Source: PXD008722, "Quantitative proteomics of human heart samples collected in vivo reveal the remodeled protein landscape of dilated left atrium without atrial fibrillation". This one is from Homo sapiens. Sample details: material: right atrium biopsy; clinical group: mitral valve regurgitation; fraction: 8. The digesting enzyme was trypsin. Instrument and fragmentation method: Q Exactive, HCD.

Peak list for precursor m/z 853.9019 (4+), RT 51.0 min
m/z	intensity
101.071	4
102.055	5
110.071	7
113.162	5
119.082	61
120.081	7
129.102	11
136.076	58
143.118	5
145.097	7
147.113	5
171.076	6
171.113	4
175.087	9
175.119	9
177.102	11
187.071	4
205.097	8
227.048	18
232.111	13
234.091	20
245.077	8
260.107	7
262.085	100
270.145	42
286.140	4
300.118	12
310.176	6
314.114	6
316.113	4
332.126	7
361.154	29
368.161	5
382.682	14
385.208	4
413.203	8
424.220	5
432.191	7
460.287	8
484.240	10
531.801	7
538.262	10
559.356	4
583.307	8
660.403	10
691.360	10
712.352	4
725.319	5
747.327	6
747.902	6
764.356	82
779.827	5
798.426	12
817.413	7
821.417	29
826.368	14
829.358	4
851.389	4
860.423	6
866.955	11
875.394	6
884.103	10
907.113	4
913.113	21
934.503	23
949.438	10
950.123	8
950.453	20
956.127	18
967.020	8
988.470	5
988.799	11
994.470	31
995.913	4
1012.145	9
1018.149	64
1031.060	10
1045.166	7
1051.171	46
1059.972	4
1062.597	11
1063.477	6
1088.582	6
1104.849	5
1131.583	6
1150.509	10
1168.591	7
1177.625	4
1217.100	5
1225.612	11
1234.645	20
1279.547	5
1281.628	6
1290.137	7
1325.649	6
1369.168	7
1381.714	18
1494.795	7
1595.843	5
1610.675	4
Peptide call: no reliable match
Precursor neutral mass: 3411.578 Da